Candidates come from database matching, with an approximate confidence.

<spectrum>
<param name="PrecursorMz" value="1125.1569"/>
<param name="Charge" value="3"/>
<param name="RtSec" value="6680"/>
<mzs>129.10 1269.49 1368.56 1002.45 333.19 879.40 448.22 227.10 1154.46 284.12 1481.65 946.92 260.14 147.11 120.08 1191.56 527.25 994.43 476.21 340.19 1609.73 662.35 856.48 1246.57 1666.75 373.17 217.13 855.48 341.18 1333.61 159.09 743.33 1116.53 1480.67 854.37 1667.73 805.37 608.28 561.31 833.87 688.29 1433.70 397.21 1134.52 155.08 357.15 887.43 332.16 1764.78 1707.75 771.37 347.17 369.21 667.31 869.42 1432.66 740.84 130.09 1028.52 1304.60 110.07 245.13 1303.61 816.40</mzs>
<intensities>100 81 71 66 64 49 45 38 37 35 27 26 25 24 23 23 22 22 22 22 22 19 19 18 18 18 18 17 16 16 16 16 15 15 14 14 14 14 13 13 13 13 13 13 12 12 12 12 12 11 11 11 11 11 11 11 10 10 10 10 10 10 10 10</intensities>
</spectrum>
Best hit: MKSEPDKADPFSFEGPEIVDC[Carbamidomethyl]DGC[Carbamidomethyl]TIDWK, 99%
PTMs: carbamidomethylation on C21 and carbamidomethylation on C24; Chemical formula: C146H217N35O51S3; Calculated mass: 3372.4625 Da; Cleavages seen: 23 of 28; Protein match: Nucleosome assembly protein 1-like 4 (Nap1l4, Q78ZA7); Neutral mass: 3372.449 Da; Order taken from the database: M1-K2, P5-D6, P10-F11, P16-E17, G23-C24
Explained peaks:
- 120.08: imm F
- 129.10: y1-H2O
- 130.09: y1-NH3
- 147.11: y1
- 155.08: int GP
- 159.09: imm W
- 217.13: int PF-CO
- 227.10: int EP
- 245.13: int PF
- 260.14: b2
- 284.12: int ADP
- 332.16: int PFS
- 333.19: y2
- 340.19: int PEI
- 341.18: int PDK
- 347.17: b3
- 397.21: int GPEI
- 448.22: y3
- 476.21: b4
- 527.25: int PDKAD
- 561.31: y4
- 608.28: int PFSFE
- 662.35: y5
- 667.31: b12++
- 688.29: b6
- 740.84: b13++
- 805.37: b14++
- 816.40: b7
- 833.87: b15++
- 854.37: y14++
- 869.42: b8-H2O
- 879.40: y7
- 887.43: b8
- 946.92: b17++
- 994.43: y8
- 1002.45: b9
- 1154.46: y9
- 1246.57: b11
- 1269.49: y10
- 1333.61: b12
- 1368.56: y11
- 1480.67: b13
- 1481.65: y12
- 1609.73: b14
- 1666.75: b15
- 1707.75: y14

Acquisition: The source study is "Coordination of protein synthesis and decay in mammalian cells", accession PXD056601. The sample analysed here came from Mus musculus. Digested with trypsin. The peptide ions were fragmented by HCD; the mass spectrometer was Orbitrap Exploris 480.